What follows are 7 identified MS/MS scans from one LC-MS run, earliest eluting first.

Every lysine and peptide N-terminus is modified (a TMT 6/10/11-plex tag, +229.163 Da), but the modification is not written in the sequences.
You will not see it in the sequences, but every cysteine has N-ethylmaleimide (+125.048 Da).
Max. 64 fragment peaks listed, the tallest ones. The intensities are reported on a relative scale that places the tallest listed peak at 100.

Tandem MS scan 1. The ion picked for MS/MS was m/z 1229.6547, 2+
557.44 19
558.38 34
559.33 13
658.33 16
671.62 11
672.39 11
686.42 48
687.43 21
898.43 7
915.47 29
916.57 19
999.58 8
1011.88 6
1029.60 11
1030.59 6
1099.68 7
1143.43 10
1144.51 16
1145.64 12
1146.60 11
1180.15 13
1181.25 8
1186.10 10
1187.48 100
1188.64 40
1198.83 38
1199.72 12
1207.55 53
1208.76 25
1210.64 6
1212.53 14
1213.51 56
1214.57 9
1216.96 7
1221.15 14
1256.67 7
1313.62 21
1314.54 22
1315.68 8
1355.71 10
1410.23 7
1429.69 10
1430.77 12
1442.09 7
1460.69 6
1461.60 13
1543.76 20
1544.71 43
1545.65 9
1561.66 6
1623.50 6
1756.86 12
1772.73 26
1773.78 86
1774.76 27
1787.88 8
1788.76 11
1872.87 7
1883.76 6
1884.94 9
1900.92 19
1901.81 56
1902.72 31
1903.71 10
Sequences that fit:
1) VVEEPNTFGLNNPFLPQASR (confidence 99%)
Calculated mass: 2457.2855 Da
Precursor mass error: +3.8 ppm
Cleavages seen: 11 of 19
Order taken from the database: V1-E3, P5-N6, P13-F14, P16-R20
Interpreted peaks:
557.44 19 b3
558.38 34 y5
559.33 13 y5 iso1
658.33 16 a4
671.62 11 none
672.39 11 none
686.42 48 b4
687.43 21 b4 iso1
898.43 7 y8-NH3
915.47 29 y8
916.57 19 y8 iso1
999.58 8 none
1011.88 6 none
1029.60 11 y9
1030.59 6 y9 iso1
1099.68 7 none
1143.43 10 y10
1144.51 16 none
1145.64 12 none
1146.60 11 none
1180.15 13 none
1181.25 8 none
1186.10 10 none
1187.48 100 none
1188.64 40 none
1198.83 38 none
1199.72 12 none
1207.55 53 none
1208.76 25 none
1210.64 6 none
1212.53 14 none
1213.51 56 none
1214.57 9 none
1216.96 7 none
1221.15 14 none
1256.67 7 y11
1313.62 21 y12
1314.54 22 none
1315.68 8 none
1355.71 10 none
1410.23 7 none
1429.69 10 b11
1430.77 12 none
1442.09 7 none
1460.69 6 y13
1461.60 13 none
1543.76 20 b12
1544.71 43 y14-NH3
1545.65 9 y14-NH3 iso1
1561.66 6 y14
1623.50 6 none
1756.86 12 none
1772.73 26 y16
1773.78 86 none
1774.76 27 none
1787.88 8 b14
1788.76 11 none
1872.87 7 a15
1883.76 6 none
1884.94 9 y17-NH3
1900.92 19 b15
1901.81 56 y17
1902.72 31 y17 iso1
1903.71 10 none

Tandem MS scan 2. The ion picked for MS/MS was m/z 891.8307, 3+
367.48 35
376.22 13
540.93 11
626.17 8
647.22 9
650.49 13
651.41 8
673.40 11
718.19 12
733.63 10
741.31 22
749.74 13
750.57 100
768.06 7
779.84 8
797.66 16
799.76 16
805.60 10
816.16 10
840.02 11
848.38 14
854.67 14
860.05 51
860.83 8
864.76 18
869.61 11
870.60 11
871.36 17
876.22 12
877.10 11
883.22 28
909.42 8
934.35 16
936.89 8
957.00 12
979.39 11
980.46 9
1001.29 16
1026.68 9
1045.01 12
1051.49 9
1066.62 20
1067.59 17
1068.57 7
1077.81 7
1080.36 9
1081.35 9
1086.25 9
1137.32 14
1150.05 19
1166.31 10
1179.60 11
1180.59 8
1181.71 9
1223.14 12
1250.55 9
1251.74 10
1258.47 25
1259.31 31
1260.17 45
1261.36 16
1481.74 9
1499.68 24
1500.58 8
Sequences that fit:
1) NGGQSPYFIGMLISMDKK (confidence 99%)
Calculated mass: 2672.4639 Da
Precursor mass error: +2.4 ppm
Cleavages seen: 12 of 17
Order taken from the database: N1-G2, G3-Q4, P6-Y7, M11-L12, M15-D16
Interpreted peaks:
367.48 35 y2^2+
376.22 13 y1
540.93 11 none
626.17 8 b10^2+
647.22 9 none
650.49 13 none
651.41 8 none
673.40 11 b5
718.19 12 none
733.63 10 y2
741.31 22 y9^2+
749.74 13 none
750.57 100 none
768.06 7 none
779.84 8 none
797.66 16 y10^2+
799.76 16 none
805.60 10 none
816.16 10 none
840.02 11 none
848.38 14 y3 or b14^2+
854.67 14 none
860.05 51 none
860.83 8 none
864.76 18 none
869.61 11 none
870.60 11 none
871.36 17 y11^2+
876.22 12 none
877.10 11 none
883.22 28 none
909.42 8 none
934.35 16 none
936.89 8 none
957.00 12 none
979.39 11 y4
980.46 9 y4 iso1
1001.29 16 y13^2+
1026.68 9 none
1045.01 12 y14^2+
1051.49 9 none
1066.62 20 y5
1067.59 17 y5 iso1
1068.57 7 none
1077.81 7 none
1080.36 9 b8
1081.35 9 none
1086.25 9 none
1137.32 14 y16^2+
1150.05 19 b17^2+
1166.31 10 none
1179.60 11 y6
1180.59 8 y6 iso1
1181.71 9 none
1223.14 12 none
1250.55 9 b10
1251.74 10 none
1258.47 25 none
1259.31 31 none
1260.17 45 none
1261.36 16 none
1481.74 9 none
1499.68 24 none
1500.58 8 none

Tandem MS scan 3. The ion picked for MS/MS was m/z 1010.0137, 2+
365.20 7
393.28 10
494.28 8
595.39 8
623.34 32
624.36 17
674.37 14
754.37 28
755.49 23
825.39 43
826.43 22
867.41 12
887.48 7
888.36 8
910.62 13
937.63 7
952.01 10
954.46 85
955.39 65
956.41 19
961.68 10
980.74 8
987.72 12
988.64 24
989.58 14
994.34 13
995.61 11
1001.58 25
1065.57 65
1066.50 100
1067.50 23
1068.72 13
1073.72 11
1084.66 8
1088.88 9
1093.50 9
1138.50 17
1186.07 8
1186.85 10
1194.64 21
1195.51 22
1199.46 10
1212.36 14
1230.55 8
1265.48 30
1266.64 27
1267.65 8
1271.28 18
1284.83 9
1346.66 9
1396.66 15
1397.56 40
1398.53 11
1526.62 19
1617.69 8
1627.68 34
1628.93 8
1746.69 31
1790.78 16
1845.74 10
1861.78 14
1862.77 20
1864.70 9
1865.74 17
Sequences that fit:
1) YTEMAEPFFSLAEVR (confidence 99%)
Calculated mass: 2018.0022 Da
Precursor mass error: +5.3 ppm
Cleavages seen: 7 of 14
Order taken from the database: P7-F9, S10-R15
Interpreted peaks:
365.20 7 a1
393.28 10 b1
494.28 8 b2
595.39 8 a3
623.34 32 b3
624.36 17 b3 iso1
674.37 14 y6
754.37 28 b4
755.49 23 none
825.39 43 b5
826.43 22 b5 iso1
867.41 12 none
887.48 7 none
888.36 8 none
910.62 13 none
937.63 7 none
952.01 10 none
954.46 85 b6
955.39 65 b6 iso1
956.41 19 none
961.68 10 none
980.74 8 none
987.72 12 none
988.64 24 none
989.58 14 none
994.34 13 none
995.61 11 none
1001.58 25 none
1065.57 65 y9
1066.50 100 none
1067.50 23 none
1068.72 13 none
1073.72 11 none
1084.66 8 none
1088.88 9 none
1093.50 9 none
1138.50 17 none
1186.07 8 none
1186.85 10 none
1194.64 21 y10
1195.51 22 none
1199.46 10 none
1212.36 14 none
1230.55 8 none
1265.48 30 none
1266.64 27 none
1267.65 8 none
1271.28 18 none
1284.83 9 none
1346.66 9 none
1396.66 15 y12
1397.56 40 none
1398.53 11 none
1526.62 19 none
1617.69 8 none
1627.68 34 none
1628.93 8 none
1746.69 31 none
1790.78 16 none
1845.74 10 none
1861.78 14 none
1862.77 20 none
1864.70 9 none
1865.74 17 none

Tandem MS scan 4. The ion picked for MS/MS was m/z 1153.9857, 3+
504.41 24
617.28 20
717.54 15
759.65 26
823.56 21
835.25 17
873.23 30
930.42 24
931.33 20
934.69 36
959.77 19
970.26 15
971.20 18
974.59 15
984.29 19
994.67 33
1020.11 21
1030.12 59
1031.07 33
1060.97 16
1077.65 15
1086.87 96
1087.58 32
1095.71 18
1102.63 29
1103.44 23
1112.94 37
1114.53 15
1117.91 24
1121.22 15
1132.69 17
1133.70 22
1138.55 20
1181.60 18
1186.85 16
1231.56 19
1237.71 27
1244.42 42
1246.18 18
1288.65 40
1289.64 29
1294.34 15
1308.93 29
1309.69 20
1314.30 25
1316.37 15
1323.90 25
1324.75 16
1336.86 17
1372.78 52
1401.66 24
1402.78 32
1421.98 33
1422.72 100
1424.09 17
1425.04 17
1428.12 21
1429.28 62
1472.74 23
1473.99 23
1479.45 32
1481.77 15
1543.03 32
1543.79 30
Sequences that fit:
1) YKPIILTDDQVDQALWEEQVLQK (confidence 99%)
Calculated mass: 3458.9270 Da
Precursor mass error: +2.4 ppm
Cleavages seen: 16 of 22
Order taken from the database: Y1-L6, T7-D8
Interpreted peaks:
504.41 24 y2
617.28 20 y3
717.54 15 none
759.65 26 b9^2+
823.56 21 b10^2+
835.25 17 none
873.23 30 b11^2+
930.42 24 b12^2+
931.33 20 none
934.69 36 none
959.77 19 none
970.26 15 none
971.20 18 none
974.59 15 none
984.29 19 none
994.67 33 b13^2+
1020.11 21 none
1030.12 59 none
1031.07 33 none
1060.97 16 none
1077.65 15 b15-H2O^2+
1086.87 96 b15^2+ or y16^2+
1087.58 32 none
1095.71 18 none
1102.63 29 y7
1103.44 23 y7 iso1
1112.94 37 none
1114.53 15 none
1117.91 24 none
1121.22 15 none
1132.69 17 none
1133.70 22 none
1138.55 20 none
1181.60 18 none
1186.85 16 b6
1231.56 19 none
1237.71 27 none
1244.42 42 b17^2+
1246.18 18 none
1288.65 40 y8
1289.64 29 y8 iso1
1294.34 15 none
1308.93 29 b18^2+
1309.69 20 none
1314.30 25 none
1316.37 15 none
1323.90 25 none
1324.75 16 none
1336.86 17 none
1372.78 52 b19^2+
1401.66 24 y9
1402.78 32 b8
1421.98 33 none
1422.72 100 b20^2+
1424.09 17 none
1425.04 17 none
1428.12 21 none
1429.28 62 none
1472.74 23 y10
1473.99 23 none
1479.45 32 none
1481.77 15 none
1543.03 32 b22^2+
1543.79 30 none

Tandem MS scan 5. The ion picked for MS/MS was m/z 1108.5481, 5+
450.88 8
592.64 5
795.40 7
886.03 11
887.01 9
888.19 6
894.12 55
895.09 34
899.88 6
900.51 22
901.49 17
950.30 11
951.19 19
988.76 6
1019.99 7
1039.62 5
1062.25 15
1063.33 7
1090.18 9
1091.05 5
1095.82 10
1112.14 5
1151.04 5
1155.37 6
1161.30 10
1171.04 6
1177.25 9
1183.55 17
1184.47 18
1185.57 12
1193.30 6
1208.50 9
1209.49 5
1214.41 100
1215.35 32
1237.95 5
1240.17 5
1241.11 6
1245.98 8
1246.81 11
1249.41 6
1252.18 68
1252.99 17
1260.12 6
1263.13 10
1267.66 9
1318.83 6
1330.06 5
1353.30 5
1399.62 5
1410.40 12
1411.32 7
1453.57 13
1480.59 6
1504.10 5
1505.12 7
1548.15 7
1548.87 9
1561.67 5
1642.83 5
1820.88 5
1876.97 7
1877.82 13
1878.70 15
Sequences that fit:
1) MATVYPEPQNKEEFVSSQMYSTNYDQILPDCYPWPAEVQK (confidence 90%)
Calculated mass: 5537.6754 Da
Precursor mass error: +5.2 ppm
Cleavages seen: 10 of 39
Order taken from the database: M1-Y5, P6-Q9, N10-E13, V15-S16, S17-Q18, M19-S21, T22-L28, P29-Y32, P33-W34, P35-K40
Interpreted peaks:
450.88 8 y6^2+
592.64 5 none
795.40 7 b5
886.03 11 none
887.01 9 none
888.19 6 none
894.12 55 y12^2+
895.09 34 none
899.88 6 none
900.51 22 y6
901.49 17 none
950.30 11 none
951.19 19 none
988.76 6 b13^2+
1019.99 7 none
1039.62 5 none
1062.25 15 b14^2+
1063.33 7 none
1090.18 9 none
1091.05 5 none
1095.82 10 none
1112.14 5 none
1151.04 5 none
1155.37 6 b16^2+
1161.30 10 none
1171.04 6 none
1177.25 9 none
1183.55 17 y8
1184.47 18 none
1185.57 12 none
1193.30 6 none
1208.50 9 none
1209.49 5 none
1214.41 100 none
1215.35 32 none
1237.95 5 none
1240.17 5 none
1241.11 6 none
1245.98 8 none
1246.81 11 b9
1249.41 6 none
1252.18 68 none
1252.99 17 none
1260.12 6 none
1263.13 10 b18^2+
1267.66 9 none
1318.83 6 none
1330.06 5 none
1353.30 5 none
1399.62 5 none
1410.40 12 none
1411.32 7 none
1453.57 13 b21^2+
1480.59 6 none
1504.10 5 none
1505.12 7 none
1548.15 7 none
1548.87 9 none
1561.67 5 none
1642.83 5 none
1820.88 5 none
1876.97 7 b28^2+
1877.82 13 none
1878.70 15 none

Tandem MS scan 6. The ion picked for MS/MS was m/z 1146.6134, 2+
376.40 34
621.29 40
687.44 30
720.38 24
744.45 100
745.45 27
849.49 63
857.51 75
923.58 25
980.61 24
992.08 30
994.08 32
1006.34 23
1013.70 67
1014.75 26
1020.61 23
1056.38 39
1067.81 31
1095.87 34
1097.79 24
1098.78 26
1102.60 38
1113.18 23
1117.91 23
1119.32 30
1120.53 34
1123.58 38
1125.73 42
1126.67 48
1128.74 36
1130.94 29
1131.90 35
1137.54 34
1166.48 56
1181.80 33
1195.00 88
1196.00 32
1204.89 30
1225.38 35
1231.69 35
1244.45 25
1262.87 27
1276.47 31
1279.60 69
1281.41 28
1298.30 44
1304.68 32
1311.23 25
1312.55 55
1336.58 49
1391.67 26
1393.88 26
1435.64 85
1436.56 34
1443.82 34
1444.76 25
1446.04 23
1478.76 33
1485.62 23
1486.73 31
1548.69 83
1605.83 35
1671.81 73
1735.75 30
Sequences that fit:
1) DFEPYLEILESYSTK (confidence 90%)
Calculated mass: 2291.1979 Da
Precursor mass error: +6.3 ppm
Cleavages seen: 5 of 14
Order taken from the database: D1-E3, P4-E7, L9-E10, S11-T14
Interpreted peaks:
376.40 34 y1
621.29 40 b3
687.44 30 none
720.38 24 none
744.45 100 none
745.45 27 none
849.49 63 none
857.51 75 none
923.58 25 none
980.61 24 none
992.08 30 none
994.08 32 none
1006.34 23 none
1013.70 67 none
1014.75 26 none
1020.61 23 none
1056.38 39 y7
1067.81 31 none
1095.87 34 none
1097.79 24 none
1098.78 26 none
1102.60 38 none
1113.18 23 none
1117.91 23 none
1119.32 30 none
1120.53 34 none
1123.58 38 b7
1125.73 42 none
1126.67 48 none
1128.74 36 none
1130.94 29 none
1131.90 35 none
1137.54 34 precursor-H2O^2+
1166.48 56 none
1181.80 33 none
1195.00 88 none
1196.00 32 none
1204.89 30 none
1225.38 35 none
1231.69 35 none
1244.45 25 none
1262.87 27 none
1276.47 31 none
1279.60 69 none
1281.41 28 none
1298.30 44 none
1304.68 32 none
1311.23 25 none
1312.55 55 none
1336.58 49 none
1391.67 26 none
1393.88 26 none
1435.64 85 none
1436.56 34 none
1443.82 34 none
1444.76 25 none
1446.04 23 none
1478.76 33 b10
1485.62 23 none
1486.73 31 none
1548.69 83 none
1605.83 35 none
1671.81 73 y12
1735.75 30 none

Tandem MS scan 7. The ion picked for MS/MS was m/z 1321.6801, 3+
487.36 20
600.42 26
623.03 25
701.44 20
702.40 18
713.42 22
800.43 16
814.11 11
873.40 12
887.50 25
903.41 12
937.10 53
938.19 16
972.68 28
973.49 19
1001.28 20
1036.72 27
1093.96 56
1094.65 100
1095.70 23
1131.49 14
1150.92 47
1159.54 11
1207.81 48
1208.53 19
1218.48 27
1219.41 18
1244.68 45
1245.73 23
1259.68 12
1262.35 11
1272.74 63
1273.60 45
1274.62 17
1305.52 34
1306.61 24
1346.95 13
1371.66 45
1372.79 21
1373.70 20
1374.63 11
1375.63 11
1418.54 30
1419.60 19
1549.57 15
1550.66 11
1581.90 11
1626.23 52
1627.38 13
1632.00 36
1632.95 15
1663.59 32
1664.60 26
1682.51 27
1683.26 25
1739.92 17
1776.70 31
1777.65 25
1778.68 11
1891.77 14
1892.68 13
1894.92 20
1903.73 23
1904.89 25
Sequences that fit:
1) SAVLISSKPGCFVAGADINMLSSCTTPQEATR (confidence 99%)
Calculated mass: 3961.9993 Da
Precursor mass error: +4.8 ppm
Cleavages seen: 19 of 31
Order taken from the database: S1-V3, S7-K8, P9-C11, F12-V13, G15-A16, P27-T31
Interpreted peaks:
487.36 20 none
600.42 26 b4
623.03 25 b8^2+
701.44 20 none
702.40 18 none
713.42 22 b5
800.43 16 b6
814.11 11 b11^2+
873.40 12 none
887.50 25 b7 or b12^2+
903.41 12 y8
937.10 53 b13^2+
938.19 16 none
972.68 28 b14^2+
973.49 19 none
1001.28 20 b15^2+ or y18-H2O^2+
1036.72 27 b16^2+
1093.96 56 b17^2+
1094.65 100 none
1095.70 23 none
1131.49 14 y9
1150.92 47 b18^2+
1159.54 11 y29^3+
1207.81 48 b19^2+
1208.53 19 none
1218.48 27 y10
1219.41 18 y10 iso1
1244.68 45 b8
1245.73 23 b8 iso1
1259.68 12 none
1262.35 11 none
1272.74 63 none
1273.60 45 none
1274.62 17 none
1305.52 34 y11
1306.61 24 y11 iso1
1346.95 13 none
1371.66 45 none
1372.79 21 none
1373.70 20 none
1374.63 11 none
1375.63 11 none
1418.54 30 y12
1419.60 19 y12 iso1
1549.57 15 y13
1550.66 11 y13 iso1
1581.90 11 none
1626.23 52 y27^2+
1627.38 13 none
1632.00 36 b26^2+
1632.95 15 none
1663.59 32 y14
1664.60 26 y14 iso1
1682.51 27 y28^2+
1683.26 25 none
1739.92 17 none
1776.70 31 y15
1777.65 25 y15 iso1
1778.68 11 none
1891.77 14 y16
1892.68 13 y16 iso1
1894.92 20 b31^2+
1903.73 23 none
1904.89 25 none

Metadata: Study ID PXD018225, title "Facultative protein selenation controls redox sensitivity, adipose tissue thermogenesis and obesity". The biological source of the sample is Mus musculus. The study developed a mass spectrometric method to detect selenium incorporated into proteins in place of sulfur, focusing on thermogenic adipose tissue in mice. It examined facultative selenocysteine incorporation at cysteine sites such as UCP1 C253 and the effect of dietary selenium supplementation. The protein sample was treated with trypsin for digestion. Fragmentation: CID; instrument: LTQ Orbitrap Velos. Expect fragment mass errors of up to 0.5 m/z.